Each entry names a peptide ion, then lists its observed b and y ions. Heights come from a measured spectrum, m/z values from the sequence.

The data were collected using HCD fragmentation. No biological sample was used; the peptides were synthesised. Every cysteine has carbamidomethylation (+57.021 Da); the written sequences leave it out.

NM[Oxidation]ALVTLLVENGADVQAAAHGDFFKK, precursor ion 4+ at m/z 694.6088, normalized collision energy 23
838.413;100.0 = y16^2
902.934;100.0 = y17^2
781.392;71.4 = y15^2
759.407;57.1 = b7
872.491;42.8 = b8
952.469;42.8 = y18^2
717.362;28.6 = y13^2
741.393;28.6 = y6
752.881;28.6 = y14^2
371.200;14.3 = y6^2
635.315;14.3 = y18^3

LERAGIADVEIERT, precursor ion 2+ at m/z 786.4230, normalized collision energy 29
826.442;100.0 = b8
746.404;94.0 = y6
665.360;58.0 = y12^2
726.894;45.0 = b13^2
1054.553;32.0 = b10
518.293;30.0 = y4
276.167;29.0 = y2
1173.611;22.0 = y11
399.235;21.0 = b3
932.468;18.0 = y8
1296.679;15.0 = b12
1102.574;13.0 = y10
243.134;12.0 = b2
861.431;9.0 = y7
1167.637;9.0 = b11
647.336;7.0 = y5
925.510;7.0 = b9
405.209;5.0 = y3
640.378;5.0 = b6
711.415;5.0 = b7
729.881;5.0 = y13^2
413.725;4.0 = b8^2
463.259;4.0 = b9^2
527.780;4.0 = b10^2
470.272;3.0 = b4
584.322;3.0 = b11^2
1045.552;3.0 = y9
120.066;2.0 = y1
527.294;2.0 = b5

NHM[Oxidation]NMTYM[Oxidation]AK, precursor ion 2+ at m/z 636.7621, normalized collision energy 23
252.109;100.0 = b2
1021.415;85.7 = y8
579.741;57.1 = y9^2
874.380;28.6 = y7

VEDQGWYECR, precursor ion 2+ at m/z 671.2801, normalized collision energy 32
870.356;100.0 = y6
1113.442;74.0 = y8
627.255;72.0 = y4
229.118;45.0 = b2
998.415;36.0 = y7
335.150;35.0 = y2
813.335;33.0 = y5
464.192;26.0 = y3
1242.484;19.0 = y9
344.145;14.0 = b3
175.119;12.0 = y1
529.225;3.0 = b5
407.171;2.0 = y5^2
472.204;2.0 = b4
715.305;1.0 = b6

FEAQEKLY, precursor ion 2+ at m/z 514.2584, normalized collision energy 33
182.081;100.0 = y1
277.118;78.0 = b2
751.398;56.0 = y6
552.303;32.0 = y4
423.260;19.0 = y3
880.441;16.0 = y7
680.361;8.0 = y5
295.165;6.0 = y2
348.155;5.0 = b3
605.257;4.0 = b5

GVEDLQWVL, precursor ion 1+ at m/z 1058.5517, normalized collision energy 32
401.167;100.0 = b4
514.251;93.0 = b5
828.389;85.0 = b7
642.309;53.0 = b6
157.097;37.0 = b2
927.457;32.0 = b8
286.140;29.0 = b3
231.170;10.0 = y2
545.308;7.0 = y4
417.250;6.0 = y3

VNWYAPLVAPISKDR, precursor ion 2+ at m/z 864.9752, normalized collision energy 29
1095.652;100.0 = y10
1166.689;29.0 = y11
400.198;26.0 = b3
786.447;17.0 = y7
548.330;15.0 = y10^2
715.410;13.0 = y6
214.119;12.0 = b2
634.298;12.0 = b5
1329.753;12.0 = y12
758.420;11.0 = y13^2
583.848;9.0 = y11^2
885.515;8.0 = y8
563.261;7.0 = b4
665.380;5.0 = y12^2
815.441;4.0 = y14^2
998.599;3.0 = y9
175.119;2.0 = y1
505.273;2.0 = y4
844.435;2.0 = b7
943.504;2.0 = b8
1515.832;2.0 = y13

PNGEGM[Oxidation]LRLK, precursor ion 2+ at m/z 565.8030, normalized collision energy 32
919.503;100.0 = y8
212.103;86.7 = b2
1033.546;86.7 = y9
517.277;60.0 = y9^2
733.439;60.0 = y6
147.113;26.7 = y1
269.124;26.7 = b3
398.167;20.0 = b4
460.255;20.0 = y8^2
416.298;13.3 = y3
492.750;13.3 = b9^2
529.382;13.3 = y4
862.482;13.3 = y7
260.197;6.7 = y2
436.208;6.7 = b8^2

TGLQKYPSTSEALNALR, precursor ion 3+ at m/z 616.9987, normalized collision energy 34
657.404;100.0 = y6
473.283;77.0 = y4
586.367;75.0 = y5
786.447;49.0 = y7
873.479;49.0 = y8
691.377;38.0 = b6
1158.611;30.0 = y11
175.119;27.0 = y1
974.527;20.0 = y9
159.076;18.0 = b2
272.160;18.0 = b3
359.240;17.0 = y3
874.471;16.0 = y16^2
400.219;15.0 = b4
1061.559;13.0 = y10
288.203;10.0 = y2
579.809;10.0 = y11^2
528.314;8.0 = b5
875.462;8.0 = b8
1321.675;7.0 = y12
725.388;5.0 = y13^2
976.510;5.0 = b9
1063.542;5.0 = b10
596.796;4.0 = b11^2
661.341;4.0 = y12^2
788.430;4.0 = b7
394.719;3.0 = b7^2
532.275;3.0 = b10^2
1263.622;3.0 = b12
293.687;2.0 = y5^2
438.235;2.0 = b8^2
632.314;2.0 = b12^2
789.418;2.0 = y14^2
1192.584;2.0 = b11
346.192;1.0 = b6^2
437.243;1.0 = y8^2
488.759;1.0 = b9^2
781.396;1.0 = b15^2